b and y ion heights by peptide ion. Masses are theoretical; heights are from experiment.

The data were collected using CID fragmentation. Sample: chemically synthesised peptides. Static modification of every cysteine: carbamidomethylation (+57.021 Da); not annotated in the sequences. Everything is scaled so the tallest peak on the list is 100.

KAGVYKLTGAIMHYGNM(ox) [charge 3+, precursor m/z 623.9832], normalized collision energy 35
200.14 1% "b2"
257.16 1% "b3"
280.10 4% "y2"
319.12 1% "y5++"
324.20 1% "b6++"
337.12 5% "y3"
356.23 6% "b4"
380.74 2% "b7++"
431.26 6% "b8++"
441.19 4% "y7++"
459.77 3% "b9++"
476.70 2% "y8++"
495.29 7% "b10++"
500.18 19% "y4"
505.22 3% "y9++"
519.29 7% "b5"
551.83 8% "b11++"
555.74 7% "y10++"
612.28 36% "y11++"
637.24 9% "y5"
647.39 9% "b6"
676.33 4% "y12++"
685.88 32% "b13++"
757.86 8% "y13++"
760.47 6% "b7"
767.42 21% "b14++"
768.28 23% "y6"
795.93 18% "b15++"
807.39 3% "y14++"
835.91 40% "y15++"
852.95 67% "b16++"
861.52 13% "b8"
871.42 100% "y16++"
881.36 14% "y7"
918.54 1% "b9"
952.40 4% "y8"
989.58 1% "b10"
1009.42 13% "y9"
1102.66 1% "b11"
1110.47 5% "y10"
1223.55 2% "y11"
1233.70 1% "b12"

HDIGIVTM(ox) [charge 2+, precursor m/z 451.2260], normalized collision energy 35
166.05 21% "y1"
212.10 1% "b4++"
253.09 1% "b2"
267.10 78% "y2"
318.18 1% "b6++"
366.17 70% "y3"
366.18 70% "b3"
368.70 3% "b7++"
423.20 4% "b4"
479.25 1% "y4"
536.27 90% "y5"
536.28 90% "b5"
635.35 100% "b6"
649.36 1% "y6"
736.40 39% "b7"
764.39 1% "y7"

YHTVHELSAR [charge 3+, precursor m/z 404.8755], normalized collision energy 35
167.10 1% "y3++"
175.12 6% "y1"
223.64 3% "y4++"
246.16 4% "y2"
251.13 1% "b4++"
288.16 2% "y5++"
301.13 45% "b2"
319.66 24% "b5++"
333.19 25% "y3"
356.69 37% "y6++"
384.18 40% "b6++"
406.22 1% "y7++"
440.72 7% "b7++"
446.27 28% "y4"
456.75 100% "y8++"
484.24 2% "b8++"
501.25 2% "b4"
519.75 1% "b9++"
525.28 24% "y9++"
575.31 29% "y5"
638.30 6% "b5"
712.37 4% "y6"
767.35 1% "b6"
811.44 1% "y7"

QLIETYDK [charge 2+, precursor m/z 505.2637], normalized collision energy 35
147.11 3% "y1"
242.15 12% "b2"
262.14 15% "y2"
328.15 1% "y5++"
355.23 6% "b3"
384.69 38% "y6++"
425.20 29% "y3"
441.23 1% "y7++"
484.28 1% "b4"
526.25 98% "y4"
585.32 1% "b5"
655.29 100% "y5"
748.39 1% "b6"
768.38 44% "y6"
863.41 3% "b7"
881.46 1% "y7"